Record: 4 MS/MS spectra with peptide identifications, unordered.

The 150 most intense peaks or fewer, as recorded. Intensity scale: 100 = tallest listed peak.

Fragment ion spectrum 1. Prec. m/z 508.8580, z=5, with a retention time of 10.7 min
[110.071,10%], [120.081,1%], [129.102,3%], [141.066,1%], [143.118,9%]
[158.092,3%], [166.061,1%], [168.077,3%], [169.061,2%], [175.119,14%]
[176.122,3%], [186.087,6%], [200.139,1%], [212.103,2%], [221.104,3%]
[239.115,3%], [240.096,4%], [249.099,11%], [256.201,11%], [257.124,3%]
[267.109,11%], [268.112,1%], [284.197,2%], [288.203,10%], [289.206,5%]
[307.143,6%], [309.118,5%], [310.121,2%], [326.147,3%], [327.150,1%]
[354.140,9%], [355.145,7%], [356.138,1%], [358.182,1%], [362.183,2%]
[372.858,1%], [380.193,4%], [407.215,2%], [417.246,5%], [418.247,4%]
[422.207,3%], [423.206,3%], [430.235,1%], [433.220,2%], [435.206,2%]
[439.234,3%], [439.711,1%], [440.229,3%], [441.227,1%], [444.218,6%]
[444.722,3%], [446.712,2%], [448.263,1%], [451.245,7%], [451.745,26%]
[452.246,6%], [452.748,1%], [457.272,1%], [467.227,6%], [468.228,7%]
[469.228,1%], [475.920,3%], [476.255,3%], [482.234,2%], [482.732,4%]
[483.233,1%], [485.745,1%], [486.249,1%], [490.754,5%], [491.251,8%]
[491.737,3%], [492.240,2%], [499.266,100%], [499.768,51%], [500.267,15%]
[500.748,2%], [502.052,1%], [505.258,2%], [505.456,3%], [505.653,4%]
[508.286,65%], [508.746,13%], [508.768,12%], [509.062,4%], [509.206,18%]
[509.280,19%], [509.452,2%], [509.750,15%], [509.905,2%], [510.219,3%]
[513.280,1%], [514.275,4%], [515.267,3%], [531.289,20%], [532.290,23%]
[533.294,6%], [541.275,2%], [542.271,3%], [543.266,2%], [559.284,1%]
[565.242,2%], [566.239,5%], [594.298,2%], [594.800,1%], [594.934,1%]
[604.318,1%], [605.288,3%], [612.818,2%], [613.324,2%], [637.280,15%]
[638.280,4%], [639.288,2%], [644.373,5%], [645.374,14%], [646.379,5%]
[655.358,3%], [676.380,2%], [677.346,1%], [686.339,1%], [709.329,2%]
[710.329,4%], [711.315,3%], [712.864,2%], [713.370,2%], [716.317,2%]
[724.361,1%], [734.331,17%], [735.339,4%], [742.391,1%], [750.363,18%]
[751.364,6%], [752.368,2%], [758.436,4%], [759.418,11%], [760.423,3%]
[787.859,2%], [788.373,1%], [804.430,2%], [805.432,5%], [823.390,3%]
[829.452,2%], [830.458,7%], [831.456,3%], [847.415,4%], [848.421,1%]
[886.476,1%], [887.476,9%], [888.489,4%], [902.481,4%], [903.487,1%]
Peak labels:
y1+ 175.12
y4+ 532.29
y5+ 645.37
y7++ 448.26
y10++ 612.82
y11++ 677.35
y12++ 712.86
b9+++ 372.86
b10++ 594.30
b13++ 787.86
b14++ 823.39
b15+++ 594.93
y1-NH3+ 158.09
y4-H2O+ 514.28
y4-NH3+ 515.27
b5-H2O+ 604.32
b8-H2O++ 485.75
parent-H2O^5 505.26
parent-NH3^5 505.46
immonium H 110.07
y1+ isotope 176.12
b8-H2O++ isotope 486.25
parent-NH3^5 isotope 505.65
y4+ isotope 533.29
b10++ isotope 594.80
y10++ isotope 613.32
y5+ isotope 646.38
y12++ isotope 713.37
Peptide call: HKENLQHTQAEEEAHLLTQQR - 90%
Formula: C106H170N36O37
Calculated mass: 2539.2528 Da
Mass error: +0.3 ppm
Protein: Serine/threonine-protein kinase TAO3 (TAOK3, Q9H2K8)
Observed mass: 2539.254 Da
Order not fixed by the main ion series: H1-Q9, T18-Q20

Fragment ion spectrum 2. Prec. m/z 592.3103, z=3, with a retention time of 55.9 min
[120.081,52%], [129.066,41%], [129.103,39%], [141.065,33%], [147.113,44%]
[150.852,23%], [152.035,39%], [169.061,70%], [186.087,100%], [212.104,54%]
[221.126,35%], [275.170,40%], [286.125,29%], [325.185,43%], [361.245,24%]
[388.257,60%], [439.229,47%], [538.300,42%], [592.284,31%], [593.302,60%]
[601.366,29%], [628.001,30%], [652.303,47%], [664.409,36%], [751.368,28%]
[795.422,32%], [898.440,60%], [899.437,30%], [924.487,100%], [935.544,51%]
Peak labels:
y1+ 147.11
y2+ 275.17
y3+ 388.26
y5+ 664.41
y7+ 924.49
y13++ 795.42
b2+ 186.09
y1-H2O+ 129.10
b2-NH3+ 169.06
internal PNL 325.19
internal PNLN 439.23
internal PNLNV 538.30
Peptide call: GQPNLNVQMEYLLQK - 90%
Formula: C78H127N21O24S
Calculated mass: 1773.9084 Da
Mass error: +0.4 ppm
Protein: Thyroid transcription factor 1-associated protein 26 (CCDC59, Q9P031)
Observed mass: 1773.909 Da
Order not fixed by the main ion series: G1-Q2, P3-Q8, M9-E10, Y11-L12

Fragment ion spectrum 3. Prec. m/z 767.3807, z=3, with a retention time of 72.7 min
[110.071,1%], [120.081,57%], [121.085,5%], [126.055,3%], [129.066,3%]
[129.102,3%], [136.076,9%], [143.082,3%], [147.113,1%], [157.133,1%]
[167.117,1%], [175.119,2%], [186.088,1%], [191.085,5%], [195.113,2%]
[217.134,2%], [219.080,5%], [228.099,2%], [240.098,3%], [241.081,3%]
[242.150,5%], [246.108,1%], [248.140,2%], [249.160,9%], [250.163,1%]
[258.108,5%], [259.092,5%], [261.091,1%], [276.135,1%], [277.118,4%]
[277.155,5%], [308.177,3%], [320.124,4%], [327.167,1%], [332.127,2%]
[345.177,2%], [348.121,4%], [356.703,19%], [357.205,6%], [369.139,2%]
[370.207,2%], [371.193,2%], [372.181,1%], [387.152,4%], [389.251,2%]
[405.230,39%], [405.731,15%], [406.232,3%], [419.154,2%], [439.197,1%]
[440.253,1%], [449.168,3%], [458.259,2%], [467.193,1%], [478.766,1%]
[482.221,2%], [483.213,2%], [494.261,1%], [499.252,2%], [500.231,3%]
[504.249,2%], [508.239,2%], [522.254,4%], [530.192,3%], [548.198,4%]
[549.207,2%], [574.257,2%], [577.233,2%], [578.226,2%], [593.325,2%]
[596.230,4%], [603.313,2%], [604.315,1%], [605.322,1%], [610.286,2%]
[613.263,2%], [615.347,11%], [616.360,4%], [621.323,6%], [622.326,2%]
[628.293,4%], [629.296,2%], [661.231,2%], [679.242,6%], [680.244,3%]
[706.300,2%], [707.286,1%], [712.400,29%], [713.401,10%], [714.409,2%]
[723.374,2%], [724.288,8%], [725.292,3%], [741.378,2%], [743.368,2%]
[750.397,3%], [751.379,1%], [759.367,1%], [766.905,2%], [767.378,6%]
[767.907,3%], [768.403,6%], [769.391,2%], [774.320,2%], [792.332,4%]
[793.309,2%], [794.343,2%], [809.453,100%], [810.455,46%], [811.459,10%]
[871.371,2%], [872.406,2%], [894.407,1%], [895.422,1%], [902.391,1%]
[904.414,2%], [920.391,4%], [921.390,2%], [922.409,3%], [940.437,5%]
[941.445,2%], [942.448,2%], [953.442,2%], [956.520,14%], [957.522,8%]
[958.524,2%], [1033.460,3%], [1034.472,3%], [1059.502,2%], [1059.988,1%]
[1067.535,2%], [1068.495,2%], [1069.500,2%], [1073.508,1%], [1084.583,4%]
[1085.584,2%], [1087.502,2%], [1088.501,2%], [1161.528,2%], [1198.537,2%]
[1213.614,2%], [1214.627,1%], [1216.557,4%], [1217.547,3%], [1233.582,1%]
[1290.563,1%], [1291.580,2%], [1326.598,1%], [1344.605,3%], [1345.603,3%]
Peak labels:
y1+ 175.12
y3+ 389.25
y5+ 615.35
y5++ 308.18
y6+ 712.40
y6++ 356.70
y7+ 809.45
y7++ 405.23
y8+ 956.52
y8++ 478.77
y9+ 1084.58
y10+ 1213.61
b2+ 277.16
b5+ 522.25
b6+ 621.32
b9+ 940.44
b10+ 1087.50
b11+ 1216.56
b12+ 1344.61
b5-H2O+ 504.25
b6-H2O+ 603.31
b10-H2O+ 1069.50
b11-H2O+ 1198.54
b12-H2O+ 1326.60
a2+ 249.16
a5+ 494.26
parent+++ 767.38
internal PP-CO 167.12
internal PP 195.11
internal SSA-H2O 228.10
internal EQ-H2O 240.10
internal SSA 246.11
internal QF-CO 248.14
internal EQ 258.11
internal QF 276.14
internal FE 277.12
internal FGD 320.12
internal SSAV 345.18
internal GDFE 449.17
internal FGDF 467.19
immonium F 120.08
immonium Y 136.08
immonium F isotope 121.09
a2+ isotope 250.16
y6++ isotope 357.21
y7++ isotope 405.73
y7++ 2nd isotope 406.23
b6-H2O+ isotope 604.32
b6+ isotope 622.33
y6+ isotope 713.40
y6+ 2nd isotope 714.41
y7+ isotope 810.46
y7+ 2nd isotope 811.46
b9+ isotope 941.45
b9+ 2nd isotope 942.45
y8+ isotope 957.52
y8+ 2nd isotope 958.52
y9+ isotope 1085.58
b10+ isotope 1088.50
y10+ isotope 1214.63
b12+ isotope 1345.60
Peptide call: LYSSAVFGDFEQFPPPEITR - 99%
Formula: C108H154N24O32
Calculated mass: 2299.1161 Da
Mass error: +1.8 ppm
Protein: Probable ATP-dependent RNA helicase DHX37 (DHX37, Q8IY37)
Observed mass: 2299.120 Da
Order not fixed by the main ion series: L1-Y2, S3-A5, F7-D9, P16-E17, I18-T19

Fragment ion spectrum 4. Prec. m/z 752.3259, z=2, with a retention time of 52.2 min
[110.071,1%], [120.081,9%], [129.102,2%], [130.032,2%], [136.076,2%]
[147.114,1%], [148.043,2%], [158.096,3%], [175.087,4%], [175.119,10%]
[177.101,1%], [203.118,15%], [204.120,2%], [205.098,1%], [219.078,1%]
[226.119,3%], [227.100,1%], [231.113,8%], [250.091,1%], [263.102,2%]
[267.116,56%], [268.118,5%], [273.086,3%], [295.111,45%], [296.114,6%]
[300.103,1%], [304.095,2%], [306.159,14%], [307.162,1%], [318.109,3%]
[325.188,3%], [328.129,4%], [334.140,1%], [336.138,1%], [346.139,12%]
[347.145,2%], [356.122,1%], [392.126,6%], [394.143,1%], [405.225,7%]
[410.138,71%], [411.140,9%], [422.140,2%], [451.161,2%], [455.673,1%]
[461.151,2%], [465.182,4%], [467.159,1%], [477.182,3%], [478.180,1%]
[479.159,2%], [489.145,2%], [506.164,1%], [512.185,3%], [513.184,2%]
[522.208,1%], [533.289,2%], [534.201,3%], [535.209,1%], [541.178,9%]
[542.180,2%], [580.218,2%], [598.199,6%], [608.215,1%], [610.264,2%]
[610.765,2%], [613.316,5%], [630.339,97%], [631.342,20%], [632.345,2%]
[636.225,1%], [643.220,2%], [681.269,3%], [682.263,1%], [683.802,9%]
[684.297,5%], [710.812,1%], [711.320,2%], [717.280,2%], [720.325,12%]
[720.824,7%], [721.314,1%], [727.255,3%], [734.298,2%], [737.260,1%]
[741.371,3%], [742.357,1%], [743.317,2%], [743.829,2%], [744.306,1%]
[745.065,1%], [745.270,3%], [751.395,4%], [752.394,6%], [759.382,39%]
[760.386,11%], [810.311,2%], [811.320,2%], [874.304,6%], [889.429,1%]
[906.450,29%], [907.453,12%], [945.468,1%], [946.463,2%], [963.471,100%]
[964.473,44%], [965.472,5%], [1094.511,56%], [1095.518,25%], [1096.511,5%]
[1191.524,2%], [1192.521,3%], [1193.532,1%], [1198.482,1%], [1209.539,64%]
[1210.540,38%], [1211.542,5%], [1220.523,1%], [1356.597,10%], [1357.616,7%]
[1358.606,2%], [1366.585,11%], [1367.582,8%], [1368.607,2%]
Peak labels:
y1+ 175.12
y2+ 306.16
y3+ 405.23
y4+ 533.29
y5+ 630.34
y6+ 759.38
y7+ 906.45
y8+ 963.47
y9+ 1094.51
y10+ 1209.54
y11+ 1356.60
b2+ 295.11
b3+ 410.14
b4+ 541.18
b5+ 598.20
b6+ 745.27
b7+ 874.30
b10+ 1198.48
y5-NH3+ 613.32
y6-H2O+ 741.37
y6-NH3+ 742.36
y7-NH3+ 889.43
y8-H2O+ 945.47
y10-H2O+ 1191.52
y10-NH3+ 1192.52
b2-CH4SO+ 231.11
b3-CH4SO+ 346.14
b3-H2O+ 392.13
b4-CH4SO+ 477.18
b5-CH4SO+ 534.20
b6-CH4SO+ 681.27
b6-H2O+ 727.26
b7-CH4SO+ 810.31
a2+ 267.12
a4+ 513.18
parent-CH4SO++ 720.33
parent-H2O++ 743.32
internal GF-CO 177.10
internal GF 205.10
internal PQ 226.12
internal FD 263.10
internal DMG 304.10
internal PQV 325.19
internal GFE 334.14
internal MGF 336.14
internal FDM 394.14
internal FDMG 451.16
internal MGFE 465.18
immonium F 120.08
a2+ isotope 268.12
b2+ isotope 296.11
y2+ isotope 307.16
b3-CH4SO+ isotope 347.15
b3+ isotope 411.14
b5-CH4SO+ isotope 535.21
b4+ isotope 542.18
y5+ isotope 631.34
y5+ 2nd isotope 632.35
parent-CH4SO++ isotope 720.82
y6+ isotope 760.39
b7-CH4SO+ isotope 811.32
y7+ isotope 907.45
y8+ isotope 964.47
y8+ 2nd isotope 965.47
y9+ isotope 1095.52
y10-NH3+ isotope 1193.53
y10+ isotope 1210.54
y10+ 2nd isotope 1211.54
Peptide call: M[Oxidation]FDMGFEPQVMR - 99%
Formula: C65H98N16O19S3
Calculated mass: 1502.6356 Da
Mass error: +1.1 ppm
Protein: Probable ATP-dependent RNA helicase DDX46 (DDX46, Q7L014)
Observed mass: 1502.637 Da
Order not fixed by the main ion series: none

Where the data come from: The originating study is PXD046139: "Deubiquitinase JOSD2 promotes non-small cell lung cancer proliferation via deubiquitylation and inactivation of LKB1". Organism: Homo sapiens. The study asks how the deubiquitinase JOSD2 promotes non-small cell lung cancer growth, and it identifies LKB1 as a substrate whose kinase activity JOSD2 suppresses. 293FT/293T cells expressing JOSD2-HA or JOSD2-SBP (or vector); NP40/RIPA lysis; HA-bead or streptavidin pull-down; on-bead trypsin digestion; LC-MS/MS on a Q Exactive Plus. Sample conditions: material: cell lysate affinity pull-down. Proteolysis: trypsin. How were the spectra acquired? On Q Exactive Plus, using HCD.